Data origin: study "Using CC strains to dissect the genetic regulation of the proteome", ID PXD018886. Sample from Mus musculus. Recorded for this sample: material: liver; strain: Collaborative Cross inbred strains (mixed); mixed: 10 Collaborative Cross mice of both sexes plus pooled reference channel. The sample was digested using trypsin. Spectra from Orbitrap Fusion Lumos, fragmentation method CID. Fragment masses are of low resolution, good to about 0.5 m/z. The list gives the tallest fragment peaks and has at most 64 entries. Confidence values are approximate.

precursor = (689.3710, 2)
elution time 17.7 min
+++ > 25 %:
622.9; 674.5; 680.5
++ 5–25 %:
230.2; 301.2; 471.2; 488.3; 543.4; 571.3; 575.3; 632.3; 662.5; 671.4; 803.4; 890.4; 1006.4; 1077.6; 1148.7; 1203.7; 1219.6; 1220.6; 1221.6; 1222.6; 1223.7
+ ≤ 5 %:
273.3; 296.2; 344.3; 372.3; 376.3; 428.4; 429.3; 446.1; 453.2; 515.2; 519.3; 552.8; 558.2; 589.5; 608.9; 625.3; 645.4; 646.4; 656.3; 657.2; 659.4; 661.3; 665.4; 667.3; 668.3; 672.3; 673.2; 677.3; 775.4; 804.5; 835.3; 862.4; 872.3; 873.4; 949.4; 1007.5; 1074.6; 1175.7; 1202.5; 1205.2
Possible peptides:
1. [+229.1629]-AAGNFISPSER, 99%
Mods: a TMT 6/10/11-plex tag on the N-terminus
Elemental formula: C57[13C]4H97N16[15N]O19
Calculated mass: 1376.7251 Da
Precursor error: +1.7 ppm
Explained intensity: 45%
Cleavages seen: 8 of 10
Protein: 2,4-dienoyl-CoA reductase [(3E)-enoyl-CoA-producing], mitochondrial (Decr1, Q9CQ62)
Protein positions: 145-155
Precursor neutral mass: 1376.727 Da
Specificity: one end was not made by the enzyme
Order not fixed by the main ion series: F5-I6, P8-S9
Assigned peaks:
488.3	y4
575.3	y5 +S
835.3	y7 +FI
949.4	y8 +N
1006.4	y9 +G
1077.6	y10 +A
301.2	b1 +[+229.1629]-A
372.3	b2 +A
429.3	b3 +G
543.4	b4 +N
803.4	b6 +FI
890.4	b7 +S
1074.6	b9 +PS
1203.7	b10 +E
471.2	y4-NH3
671.4	y6-NH3
273.3	a1
344.3	a2
662.5	a5
775.4	a6
680.5	parent-H2O 2+
672.3	y6-NH3 13C
804.5	b6 13C
1007.5	y9 13C